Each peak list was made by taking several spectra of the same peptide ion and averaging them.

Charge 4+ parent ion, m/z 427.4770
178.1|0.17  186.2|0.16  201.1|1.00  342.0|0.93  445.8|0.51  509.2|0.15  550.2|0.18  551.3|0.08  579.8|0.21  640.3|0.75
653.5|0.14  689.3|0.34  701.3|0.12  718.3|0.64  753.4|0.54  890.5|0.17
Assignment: KPEDYLAHLLGHEGK
Estimated probability: 0.90
PTMs: none
Calculated monoisotopic mass: 1705.8788 Da
Cleavages seen: 4 of 14
Peak annotations:
m/z 640.3: y6
m/z 718.3: a6
m/z 753.4: y7
m/z 445.8: y8^2
m/z 178.1: b3^2
m/z 890.5: y8
m/z 186.2: y2-H2O
m/z 509.2: y5-H2O

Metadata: In terms of species, the sample is from Zea mays. Fragmentation used: HCD. Fragments were measured at unit resolution, so match them within 0.5 m/z.